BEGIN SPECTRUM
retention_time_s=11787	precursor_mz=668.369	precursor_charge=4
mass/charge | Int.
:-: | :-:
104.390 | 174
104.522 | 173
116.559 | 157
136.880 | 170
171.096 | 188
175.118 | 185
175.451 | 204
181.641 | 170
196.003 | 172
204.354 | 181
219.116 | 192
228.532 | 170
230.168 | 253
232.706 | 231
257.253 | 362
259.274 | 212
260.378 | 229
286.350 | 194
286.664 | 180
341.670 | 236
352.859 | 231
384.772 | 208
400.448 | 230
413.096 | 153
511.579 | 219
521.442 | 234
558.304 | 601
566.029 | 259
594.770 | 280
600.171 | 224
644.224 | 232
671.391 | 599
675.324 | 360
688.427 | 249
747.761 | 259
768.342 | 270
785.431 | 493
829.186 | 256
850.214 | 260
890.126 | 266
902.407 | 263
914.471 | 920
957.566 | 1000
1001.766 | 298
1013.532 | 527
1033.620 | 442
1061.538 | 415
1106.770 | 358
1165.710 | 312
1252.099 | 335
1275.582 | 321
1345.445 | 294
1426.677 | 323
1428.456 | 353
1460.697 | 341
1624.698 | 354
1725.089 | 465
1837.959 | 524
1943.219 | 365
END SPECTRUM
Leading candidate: (tmt)-EAQLNEVLSASNLDPTALTVVTR
Reliability: 0.90
Alternative assignments: nothing close
PTMs: a TMT 6/10/11-plex tag on the N-terminus; Chemical formula: C112[13C]4H197N30[15N]O40; Matched intensity: 27%; Bonds covered: 8 of 22; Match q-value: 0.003; Precursor neutral mass: 2669.447 Da; Order taken from the database: E1-Q3, L8-D14, P15-A17, L18-T22
Assignments: 175.118 y1 | 230.168 tag ion | 558.304 b3 | 671.391 b4 | 688.427 y6 | 785.431 b5 | 914.471 b6 | 957.566 y9 | 1013.532 b7

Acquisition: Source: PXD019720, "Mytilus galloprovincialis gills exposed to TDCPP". The biological source of the sample is Mytilus galloprovincialis. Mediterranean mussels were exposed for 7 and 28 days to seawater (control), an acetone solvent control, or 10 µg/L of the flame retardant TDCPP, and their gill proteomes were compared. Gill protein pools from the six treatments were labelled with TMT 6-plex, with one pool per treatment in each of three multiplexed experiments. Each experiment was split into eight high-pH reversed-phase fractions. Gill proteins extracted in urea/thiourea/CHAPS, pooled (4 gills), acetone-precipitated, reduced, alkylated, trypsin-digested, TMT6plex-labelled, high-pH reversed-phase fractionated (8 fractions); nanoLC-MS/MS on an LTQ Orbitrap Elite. The sample: run type: fraction series; material: gills; mixed conditions: control, solvent control (acetone) and TDCPP 10 µg/L at 7 and 28 days; extract: high pH reversed-phase peptide fraction; fraction: fraction 5. Proteins were subjected to digestion with trypsin. The instrument in this experiment was LTQ Orbitrap Elite.